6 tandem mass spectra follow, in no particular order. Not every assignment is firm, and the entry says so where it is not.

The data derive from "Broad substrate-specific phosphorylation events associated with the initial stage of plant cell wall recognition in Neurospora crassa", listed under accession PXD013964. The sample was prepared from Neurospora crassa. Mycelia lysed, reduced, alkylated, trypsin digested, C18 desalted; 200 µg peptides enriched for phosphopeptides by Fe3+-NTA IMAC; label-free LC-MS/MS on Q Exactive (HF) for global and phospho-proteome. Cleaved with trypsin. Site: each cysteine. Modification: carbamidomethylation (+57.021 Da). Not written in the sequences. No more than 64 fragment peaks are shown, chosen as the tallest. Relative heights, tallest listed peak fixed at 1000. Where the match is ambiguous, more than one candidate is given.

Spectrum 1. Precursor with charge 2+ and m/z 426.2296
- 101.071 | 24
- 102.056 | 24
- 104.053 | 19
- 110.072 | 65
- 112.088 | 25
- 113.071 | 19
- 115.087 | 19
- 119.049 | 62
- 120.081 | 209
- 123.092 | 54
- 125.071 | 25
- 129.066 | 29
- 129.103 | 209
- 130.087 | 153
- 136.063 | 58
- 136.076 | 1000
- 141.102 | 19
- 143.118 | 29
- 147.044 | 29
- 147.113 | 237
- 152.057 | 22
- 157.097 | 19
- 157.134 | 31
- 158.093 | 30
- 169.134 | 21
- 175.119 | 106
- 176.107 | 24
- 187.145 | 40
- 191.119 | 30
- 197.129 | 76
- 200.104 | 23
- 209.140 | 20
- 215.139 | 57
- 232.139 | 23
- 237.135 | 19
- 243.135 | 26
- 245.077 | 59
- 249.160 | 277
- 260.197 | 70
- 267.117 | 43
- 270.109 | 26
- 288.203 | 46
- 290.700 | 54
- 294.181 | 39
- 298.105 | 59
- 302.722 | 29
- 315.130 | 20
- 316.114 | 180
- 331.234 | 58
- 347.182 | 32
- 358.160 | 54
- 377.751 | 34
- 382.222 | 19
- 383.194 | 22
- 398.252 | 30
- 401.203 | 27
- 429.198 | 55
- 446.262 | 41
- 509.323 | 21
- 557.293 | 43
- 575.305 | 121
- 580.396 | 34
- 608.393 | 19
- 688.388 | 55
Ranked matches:
1. YIEDAIK | confident
Source protein: Glutamine synthetase (gln-1, Q86ZF9); Precursor neutral mass: 850.445 Da
Labelled peaks:
- 101.071 | 24 "unassigned"
- 102.056 | 24 "imm E"
- 104.053 | 19 "unassigned"
- 110.072 | 65 "unassigned"
- 112.088 | 25 "unassigned"
- 113.071 | 19 "unassigned"
- 115.087 | 19 "unassigned"
- 119.049 | 62 "unassigned"
- 120.081 | 209 "unassigned"
- 123.092 | 54 "unassigned"
- 125.071 | 25 "unassigned"
- 129.066 | 29 "unassigned"
- 129.103 | 209 "y1-H2O"
- 130.087 | 153 "y1-NH3"
- 136.063 | 58 "unassigned"
- 136.076 | 1000 "imm Y"
- 141.102 | 19 "unassigned"
- 143.118 | 29 "unassigned"
- 147.044 | 29 "unassigned"
- 147.113 | 237 "y1"
- 152.057 | 22 "unassigned"
- 157.097 | 19 "unassigned"
- 157.134 | 31 "unassigned"
- 158.093 | 30 "unassigned"
- 169.134 | 21 "unassigned"
- 175.119 | 106 "unassigned"
- 176.107 | 24 "unassigned"
- 187.145 | 40 "unassigned"
- 191.119 | 30 "unassigned"
- 197.129 | 76 "unassigned"
- 200.104 | 23 "unassigned"
- 209.140 | 20 "unassigned"
- 215.139 | 57 "int IE-CO"
- 232.139 | 23 "unassigned"
- 237.135 | 19 "unassigned"
- 243.135 | 26 "int IE"
- 245.077 | 59 "int ED"
- 249.160 | 277 "a2"
- 260.197 | 70 "y2"
- 267.117 | 43 "unassigned"
- 270.109 | 26 "unassigned"
- 288.203 | 46 "unassigned"
- 290.700 | 54 "unassigned"
- 294.181 | 39 "unassigned"
- 298.105 | 59 "int EDA-H2O"
- 302.722 | 29 "unassigned"
- 315.130 | 20 "unassigned"
- 316.114 | 180 "int EDA"
- 331.234 | 58 "y3"
- 347.182 | 32 "unassigned"
- 358.160 | 54 "int IED"
- 377.751 | 34 "unassigned"
- 382.222 | 19 "unassigned"
- 383.194 | 22 "unassigned"
- 398.252 | 30 "unassigned"
- 401.203 | 27 "unassigned"
- 429.198 | 55 "int IEDA"
- 446.262 | 41 "y4"
- 509.323 | 21 "unassigned"
- 557.293 | 43 "y5-H2O"
- 575.305 | 121 "y5"
- 580.396 | 34 "unassigned"
- 608.393 | 19 "unassigned"
- 688.388 | 55 "y6"

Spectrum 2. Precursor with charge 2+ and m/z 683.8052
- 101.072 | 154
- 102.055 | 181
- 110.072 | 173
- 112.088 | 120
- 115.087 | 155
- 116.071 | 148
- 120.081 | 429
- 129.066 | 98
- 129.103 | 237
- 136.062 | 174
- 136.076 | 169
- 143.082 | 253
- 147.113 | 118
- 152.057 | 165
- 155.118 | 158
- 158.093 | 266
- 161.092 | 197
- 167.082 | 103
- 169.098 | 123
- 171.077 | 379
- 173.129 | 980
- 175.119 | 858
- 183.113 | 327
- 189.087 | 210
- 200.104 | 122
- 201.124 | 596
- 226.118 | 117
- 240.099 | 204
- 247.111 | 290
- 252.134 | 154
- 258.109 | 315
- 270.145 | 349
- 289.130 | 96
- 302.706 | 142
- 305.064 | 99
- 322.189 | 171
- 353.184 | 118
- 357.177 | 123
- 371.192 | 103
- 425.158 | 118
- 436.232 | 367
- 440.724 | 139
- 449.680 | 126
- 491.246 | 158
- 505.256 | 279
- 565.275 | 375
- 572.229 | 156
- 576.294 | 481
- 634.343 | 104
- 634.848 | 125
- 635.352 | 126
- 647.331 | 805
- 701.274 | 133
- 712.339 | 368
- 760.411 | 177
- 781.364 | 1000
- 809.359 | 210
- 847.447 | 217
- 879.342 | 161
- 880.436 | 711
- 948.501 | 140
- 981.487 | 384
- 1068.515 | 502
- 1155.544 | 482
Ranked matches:
1. ISSTVS[+79.9663]FENFR | confident
Source protein: alpha-1,3-glucan synthase (NCU02478, Q7SG86); Precursor neutral mass: 1365.596 Da
Labelled peaks:
- 101.072 | 154 "unassigned"
- 102.055 | 181 "imm E"
- 110.072 | 173 "unassigned"
- 112.088 | 120 "imm R-NH3"
- 115.087 | 155 "unassigned"
- 116.071 | 148 "unassigned"
- 120.081 | 429 "imm F"
- 129.066 | 98 "unassigned"
- 129.103 | 237 "unassigned"
- 136.062 | 174 "unassigned"
- 136.076 | 169 "unassigned"
- 143.082 | 253 "unassigned"
- 147.113 | 118 "unassigned"
- 152.057 | 165 "unassigned"
- 155.118 | 158 "unassigned"
- 158.093 | 266 "y1-NH3"
- 161.092 | 197 "int ST-CO"
- 167.082 | 103 "unassigned"
- 169.098 | 123 "unassigned"
- 171.077 | 379 "int ST-H2O"
- 173.129 | 980 "a2"
- 175.119 | 858 "y1"
- 183.113 | 327 "b2-H2O"
- 189.087 | 210 "int ST"
- 200.104 | 122 "unassigned"
- 201.124 | 596 "b2"
- 226.118 | 117 "unassigned"
- 240.099 | 204 "unassigned"
- 247.111 | 290 "unassigned"
- 252.134 | 154 "unassigned"
- 258.109 | 315 "unassigned"
- 270.145 | 349 "b3-H2O"
- 289.130 | 96 "unassigned"
- 302.706 | 142 "unassigned"
- 305.064 | 99 "unassigned"
- 322.189 | 171 "y2"
- 353.184 | 118 "unassigned"
- 357.177 | 123 "unassigned"
- 371.192 | 103 "b4-H2O"
- 425.158 | 118 "unassigned"
- 436.232 | 367 "y3"
- 440.724 | 139 "y7-H3PO4(2+)"
- 449.680 | 126 "unassigned"
- 491.246 | 158 "y8-H3PO4(2+)"
- 505.256 | 279 "unassigned"
- 565.275 | 375 "y4"
- 572.229 | 156 "unassigned"
- 576.294 | 481 "unassigned"
- 634.343 | 104 "unassigned"
- 634.848 | 125 "unassigned"
- 635.352 | 126 "unassigned"
- 647.331 | 805 "unassigned"
- 701.274 | 133 "unassigned"
- 712.339 | 368 "y5"
- 760.411 | 177 "unassigned"
- 781.364 | 1000 "y6-H3PO4"
- 809.359 | 210 "unassigned"
- 847.447 | 217 "unassigned"
- 879.342 | 161 "y6"
- 880.436 | 711 "y7-H3PO4"
- 948.501 | 140 "unassigned"
- 981.487 | 384 "y8-H3PO4"
- 1068.515 | 502 "y9-H3PO4"
- 1155.544 | 482 "y10-H3PO4"

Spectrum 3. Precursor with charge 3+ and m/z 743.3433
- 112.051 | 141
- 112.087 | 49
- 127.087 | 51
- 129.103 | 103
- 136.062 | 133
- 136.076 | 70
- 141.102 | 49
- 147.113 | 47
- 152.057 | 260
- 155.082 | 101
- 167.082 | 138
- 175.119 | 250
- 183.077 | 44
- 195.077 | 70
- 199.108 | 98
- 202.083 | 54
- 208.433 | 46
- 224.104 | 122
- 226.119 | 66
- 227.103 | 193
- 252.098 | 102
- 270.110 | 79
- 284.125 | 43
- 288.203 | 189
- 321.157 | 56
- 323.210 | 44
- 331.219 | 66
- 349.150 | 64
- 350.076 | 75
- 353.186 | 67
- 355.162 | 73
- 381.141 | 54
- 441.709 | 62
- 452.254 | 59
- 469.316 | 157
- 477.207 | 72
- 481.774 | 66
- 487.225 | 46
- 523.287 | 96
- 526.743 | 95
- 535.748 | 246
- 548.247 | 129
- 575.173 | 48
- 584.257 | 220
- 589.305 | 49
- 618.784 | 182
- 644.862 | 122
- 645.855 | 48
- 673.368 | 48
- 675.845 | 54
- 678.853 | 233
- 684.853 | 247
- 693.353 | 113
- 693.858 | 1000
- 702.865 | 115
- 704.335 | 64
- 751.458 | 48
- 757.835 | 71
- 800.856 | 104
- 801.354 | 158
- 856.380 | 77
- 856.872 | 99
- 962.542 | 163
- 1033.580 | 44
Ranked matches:
1. [+42.0106]-S[+79.9663]AS[+79.9663]PAGAPPTGVAPNGPQPPKK | likely
2. [+42.0106]-S[+79.9663]ASPAGAPPT[+79.9663]GVAPNGPQPPKK | unlikely
3. [+42.0106]-SAS[+79.9663]PAGAPPT[+79.9663]GVAPNGPQPPKK | unlikely
Source protein: Uncharacterized protein (NCU04363, Q7RWR7); Precursor neutral mass: 2227.008 Da
Labelled peaks, taking the likeliest candidate:
- 112.051 | 141 "unassigned"
- 112.087 | 49 "unassigned"
- 127.087 | 51 "unassigned"
- 129.103 | 103 "y1-H2O"
- 136.062 | 133 "unassigned"
- 136.076 | 70 "unassigned"
- 141.102 | 49 "unassigned"
- 147.113 | 47 "y1"
- 152.057 | 260 "unassigned"
- 155.082 | 101 "unassigned"
- 167.082 | 138 "unassigned"
- 175.119 | 250 "unassigned"
- 183.077 | 44 "b2-H3PO4"
- 195.077 | 70 "unassigned"
- 199.108 | 98 "unassigned"
- 202.083 | 54 "unassigned"
- 208.433 | 46 "unassigned"
- 224.104 | 122 "unassigned"
- 226.119 | 66 "unassigned"
- 227.103 | 193 "unassigned"
- 252.098 | 102 "unassigned"
- 270.110 | 79 "unassigned"
- 284.125 | 43 "unassigned"
- 288.203 | 189 "unassigned"
- 321.157 | 56 "unassigned"
- 323.210 | 44 "unassigned"
- 331.219 | 66 "unassigned"
- 349.150 | 64 "unassigned"
- 350.076 | 75 "b3-H3PO4"
- 353.186 | 67 "unassigned"
- 355.162 | 73 "unassigned"
- 381.141 | 54 "unassigned"
- 441.709 | 62 "unassigned"
- 452.254 | 59 "unassigned"
- 469.316 | 157 "y4"
- 477.207 | 72 "unassigned"
- 481.774 | 66 "y9(2+)"
- 487.225 | 46 "unassigned"
- 523.287 | 96 "unassigned"
- 526.743 | 95 "unassigned"
- 535.748 | 246 "unassigned"
- 548.247 | 129 "unassigned"
- 575.173 | 48 "unassigned"
- 584.257 | 220 "unassigned"
- 589.305 | 49 "unassigned"
- 618.784 | 182 "unassigned"
- 644.862 | 122 "unassigned"
- 645.855 | 48 "y13(2+)"
- 673.368 | 48 "unassigned"
- 675.845 | 54 "unassigned"
- 678.853 | 233 "unassigned"
- 684.853 | 247 "unassigned"
- 693.353 | 113 "unassigned"
- 693.858 | 1000 "unassigned"
- 702.865 | 115 "unassigned"
- 704.335 | 64 "unassigned"
- 751.458 | 48 "y7"
- 757.835 | 71 "unassigned"
- 800.856 | 104 "unassigned"
- 801.354 | 158 "unassigned"
- 856.380 | 77 "unassigned"
- 856.872 | 99 "unassigned"
- 962.542 | 163 "y9"
- 1033.580 | 44 "y10"

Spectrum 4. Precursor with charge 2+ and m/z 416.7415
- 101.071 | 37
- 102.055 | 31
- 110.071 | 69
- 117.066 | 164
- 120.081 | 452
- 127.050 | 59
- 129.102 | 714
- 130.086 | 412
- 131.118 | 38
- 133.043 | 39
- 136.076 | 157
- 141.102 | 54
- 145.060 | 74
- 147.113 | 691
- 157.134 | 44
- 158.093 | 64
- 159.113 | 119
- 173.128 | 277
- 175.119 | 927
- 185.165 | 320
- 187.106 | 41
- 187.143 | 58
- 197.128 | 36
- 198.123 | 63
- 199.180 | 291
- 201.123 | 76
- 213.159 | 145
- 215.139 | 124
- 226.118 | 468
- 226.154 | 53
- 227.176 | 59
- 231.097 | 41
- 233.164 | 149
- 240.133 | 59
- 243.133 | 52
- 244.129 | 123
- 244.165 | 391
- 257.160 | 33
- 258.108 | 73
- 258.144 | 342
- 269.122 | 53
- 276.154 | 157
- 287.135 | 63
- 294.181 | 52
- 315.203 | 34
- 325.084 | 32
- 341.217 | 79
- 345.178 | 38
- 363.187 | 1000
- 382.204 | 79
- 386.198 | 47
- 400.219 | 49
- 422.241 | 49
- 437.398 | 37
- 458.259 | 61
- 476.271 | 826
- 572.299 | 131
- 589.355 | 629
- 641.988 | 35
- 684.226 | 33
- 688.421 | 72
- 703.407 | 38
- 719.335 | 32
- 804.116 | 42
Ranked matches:
1. GSVIISEK | confident
Source protein: Anchored cell wall protein 3 (acw-3, Q7SAW7); Precursor neutral mass: 831.468 Da
Labelled peaks:
- 101.071 | 37 "unassigned"
- 102.055 | 31 "imm E"
- 110.071 | 69 "unassigned"
- 117.066 | 164 "a2"
- 120.081 | 452 "unassigned"
- 127.050 | 59 "b2-H2O"
- 129.102 | 714 "y1-H2O"
- 130.086 | 412 "y1-NH3"
- 131.118 | 38 "unassigned"
- 133.043 | 39 "unassigned"
- 136.076 | 157 "unassigned"
- 141.102 | 54 "unassigned"
- 145.060 | 74 "b2"
- 147.113 | 691 "y1"
- 157.134 | 44 "unassigned"
- 158.093 | 64 "unassigned"
- 159.113 | 119 "int SV-CO"
- 173.128 | 277 "int IS-CO"
- 175.119 | 927 "unassigned"
- 185.165 | 320 "int VI-CO"
- 187.106 | 41 "int SV"
- 187.143 | 58 "unassigned"
- 197.128 | 36 "unassigned"
- 198.123 | 63 "unassigned"
- 199.180 | 291 "int II-CO"
- 201.123 | 76 "int IS"
- 213.159 | 145 "int VI"
- 215.139 | 124 "unassigned"
- 226.118 | 468 "b3-H2O"
- 226.154 | 53 "unassigned"
- 227.176 | 59 "int II"
- 231.097 | 41 "unassigned"
- 233.164 | 149 "unassigned"
- 240.133 | 59 "unassigned"
- 243.133 | 52 "unassigned"
- 244.129 | 123 "b3"
- 244.165 | 391 "unassigned"
- 257.160 | 33 "unassigned"
- 258.108 | 73 "unassigned"
- 258.144 | 342 "y2-H2O"
- 269.122 | 53 "unassigned"
- 276.154 | 157 "y2"
- 287.135 | 63 "unassigned"
- 294.181 | 52 "unassigned"
- 315.203 | 34 "unassigned"
- 325.084 | 32 "unassigned"
- 341.217 | 79 "unassigned"
- 345.178 | 38 "y3-H2O"
- 363.187 | 1000 "y3"
- 382.204 | 79 "unassigned"
- 386.198 | 47 "unassigned"
- 400.219 | 49 "unassigned"
- 422.241 | 49 "unassigned"
- 437.398 | 37 "unassigned"
- 458.259 | 61 "y4-H2O"
- 476.271 | 826 "y4"
- 572.299 | 131 "unassigned"
- 589.355 | 629 "y5"
- 641.988 | 35 "unassigned"
- 684.226 | 33 "unassigned"
- 688.421 | 72 "y6"
- 703.407 | 38 "unassigned"
- 719.335 | 32 "unassigned"
- 804.116 | 42 "unassigned"

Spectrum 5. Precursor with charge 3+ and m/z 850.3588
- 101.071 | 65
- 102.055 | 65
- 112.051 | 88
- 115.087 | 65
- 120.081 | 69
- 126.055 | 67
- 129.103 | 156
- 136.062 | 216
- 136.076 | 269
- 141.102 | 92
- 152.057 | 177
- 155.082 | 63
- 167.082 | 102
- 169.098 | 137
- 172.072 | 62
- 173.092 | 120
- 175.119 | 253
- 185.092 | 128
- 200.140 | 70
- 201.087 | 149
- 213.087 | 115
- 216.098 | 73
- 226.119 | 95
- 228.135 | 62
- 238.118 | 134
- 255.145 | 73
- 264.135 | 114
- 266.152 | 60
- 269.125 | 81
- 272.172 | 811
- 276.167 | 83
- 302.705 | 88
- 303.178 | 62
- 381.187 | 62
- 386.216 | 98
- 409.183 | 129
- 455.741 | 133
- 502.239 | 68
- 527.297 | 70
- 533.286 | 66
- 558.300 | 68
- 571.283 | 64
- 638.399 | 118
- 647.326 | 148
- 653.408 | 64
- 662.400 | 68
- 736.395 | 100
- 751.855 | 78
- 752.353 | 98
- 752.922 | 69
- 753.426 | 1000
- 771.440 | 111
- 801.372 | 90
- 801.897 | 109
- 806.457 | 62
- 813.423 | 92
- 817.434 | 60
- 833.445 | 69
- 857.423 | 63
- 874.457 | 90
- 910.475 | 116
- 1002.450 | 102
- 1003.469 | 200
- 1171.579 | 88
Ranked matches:
1. GNS[+79.9663]PAPGNASDGNGNGGGNGGINFNPR | likely
2. GNSPAPGNAS[+79.9663]DGNGNGGGNGGINFNPR | unlikely
Source protein: Chromo domain-containing protein (NCU06696, Q1K742); Precursor neutral mass: 2548.055 Da
Labelled peaks, taking the likeliest candidate:
- 101.071 | 65 "unassigned"
- 102.055 | 65 "unassigned"
- 112.051 | 88 "unassigned"
- 115.087 | 65 "unassigned"
- 120.081 | 69 "imm F"
- 126.055 | 67 "unassigned"
- 129.103 | 156 "unassigned"
- 136.062 | 216 "unassigned"
- 136.076 | 269 "unassigned"
- 141.102 | 92 "unassigned"
- 152.057 | 177 "unassigned"
- 155.082 | 63 "unassigned"
- 167.082 | 102 "unassigned"
- 169.098 | 137 "unassigned"
- 172.072 | 62 "b2"
- 173.092 | 120 "unassigned"
- 175.119 | 253 "y1"
- 185.092 | 128 "unassigned"
- 200.140 | 70 "unassigned"
- 201.087 | 149 "unassigned"
- 213.087 | 115 "unassigned"
- 216.098 | 73 "unassigned"
- 226.119 | 95 "int APG"
- 228.135 | 62 "int GGI"
- 238.118 | 134 "unassigned"
- 255.145 | 73 "y2-NH3"
- 264.135 | 114 "unassigned"
- 266.152 | 60 "int PAP"
- 269.125 | 81 "int PGN"
- 272.172 | 811 "y2"
- 276.167 | 83 "unassigned"
- 302.705 | 88 "unassigned"
- 303.178 | 62 "unassigned"
- 381.187 | 62 "unassigned"
- 386.216 | 98 "y3"
- 409.183 | 129 "b5-H3PO4"
- 455.741 | 133 "unassigned"
- 502.239 | 68 "unassigned"
- 527.297 | 70 "unassigned"
- 533.286 | 66 "y4"
- 558.300 | 68 "unassigned"
- 571.283 | 64 "unassigned"
- 638.399 | 118 "unassigned"
- 647.326 | 148 "y5"
- 653.408 | 64 "unassigned"
- 662.400 | 68 "unassigned"
- 736.395 | 100 "unassigned"
- 751.855 | 78 "unassigned"
- 752.353 | 98 "unassigned"
- 752.922 | 69 "unassigned"
- 753.426 | 1000 "unassigned"
- 771.440 | 111 "unassigned"
- 801.372 | 90 "unassigned"
- 801.897 | 109 "unassigned"
- 806.457 | 62 "unassigned"
- 813.423 | 92 "unassigned"
- 817.434 | 60 "y7"
- 833.445 | 69 "unassigned"
- 857.423 | 63 "y8-NH3"
- 874.457 | 90 "y8"
- 910.475 | 116 "unassigned"
- 1002.450 | 102 "unassigned"
- 1003.469 | 200 "unassigned"
- 1171.579 | 88 "unassigned"

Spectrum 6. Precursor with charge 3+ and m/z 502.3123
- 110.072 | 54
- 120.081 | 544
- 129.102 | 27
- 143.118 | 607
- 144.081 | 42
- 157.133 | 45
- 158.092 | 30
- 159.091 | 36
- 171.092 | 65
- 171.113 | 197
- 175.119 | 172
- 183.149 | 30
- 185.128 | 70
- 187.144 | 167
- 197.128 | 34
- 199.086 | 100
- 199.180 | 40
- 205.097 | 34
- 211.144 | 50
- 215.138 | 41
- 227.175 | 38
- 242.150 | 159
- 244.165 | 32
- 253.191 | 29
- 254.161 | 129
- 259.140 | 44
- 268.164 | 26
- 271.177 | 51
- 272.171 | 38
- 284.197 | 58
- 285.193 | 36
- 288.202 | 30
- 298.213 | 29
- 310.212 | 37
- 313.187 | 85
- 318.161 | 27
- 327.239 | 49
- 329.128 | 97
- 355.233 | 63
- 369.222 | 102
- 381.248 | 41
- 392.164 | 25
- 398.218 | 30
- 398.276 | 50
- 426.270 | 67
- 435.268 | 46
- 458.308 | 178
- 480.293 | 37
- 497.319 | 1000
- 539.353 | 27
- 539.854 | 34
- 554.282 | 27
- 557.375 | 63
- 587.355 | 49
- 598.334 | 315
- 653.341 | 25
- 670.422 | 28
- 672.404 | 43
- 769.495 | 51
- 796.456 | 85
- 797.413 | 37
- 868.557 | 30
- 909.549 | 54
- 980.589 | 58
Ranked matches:
1. AVAGLLALALDPRPK | confident
Source protein: Ribosomal RNA-processing protein 12 (NCU01675, Q1K5H7); Precursor neutral mass: 1503.915 Da
Labelled peaks:
- 110.072 | 54 "unassigned"
- 120.081 | 544 "unassigned"
- 129.102 | 27 "y1-H2O"
- 143.118 | 607 "a2"
- 144.081 | 42 "unassigned"
- 157.133 | 45 "unassigned"
- 158.092 | 30 "unassigned"
- 159.091 | 36 "unassigned"
- 171.092 | 65 "unassigned"
- 171.113 | 197 "b2"
- 175.119 | 172 "unassigned"
- 183.149 | 30 "unassigned"
- 185.128 | 70 "unassigned"
- 187.144 | 167 "unassigned"
- 197.128 | 34 "unassigned"
- 199.086 | 100 "unassigned"
- 199.180 | 40 "unassigned"
- 205.097 | 34 "unassigned"
- 211.144 | 50 "unassigned"
- 215.138 | 41 "unassigned"
- 227.175 | 38 "unassigned"
- 242.150 | 159 "b3"
- 244.165 | 32 "y2"
- 253.191 | 29 "unassigned"
- 254.161 | 129 "unassigned"
- 259.140 | 44 "unassigned"
- 268.164 | 26 "unassigned"
- 271.177 | 51 "unassigned"
- 272.171 | 38 "unassigned"
- 284.197 | 58 "int GLL"
- 285.193 | 36 "unassigned"
- 288.202 | 30 "unassigned"
- 298.213 | 29 "int LLA"
- 310.212 | 37 "unassigned"
- 313.187 | 85 "unassigned"
- 318.161 | 27 "unassigned"
- 327.239 | 49 "unassigned"
- 329.128 | 97 "unassigned"
- 355.233 | 63 "int AGLL"
- 369.222 | 102 "unassigned"
- 381.248 | 41 "unassigned"
- 392.164 | 25 "unassigned"
- 398.218 | 30 "unassigned"
- 398.276 | 50 "unassigned"
- 426.270 | 67 "unassigned"
- 435.268 | 46 "unassigned"
- 458.308 | 178 "unassigned"
- 480.293 | 37 "y4-NH3"
- 497.319 | 1000 "y4"
- 539.353 | 27 "unassigned"
- 539.854 | 34 "unassigned"
- 554.282 | 27 "unassigned"
- 557.375 | 63 "unassigned"
- 587.355 | 49 "unassigned"
- 598.334 | 315 "unassigned"
- 653.341 | 25 "unassigned"
- 670.422 | 28 "unassigned"
- 672.404 | 43 "unassigned"
- 769.495 | 51 "unassigned"
- 796.456 | 85 "unassigned"
- 797.413 | 37 "unassigned"
- 868.557 | 30 "unassigned"
- 909.549 | 54 "y8"
- 980.589 | 58 "y9"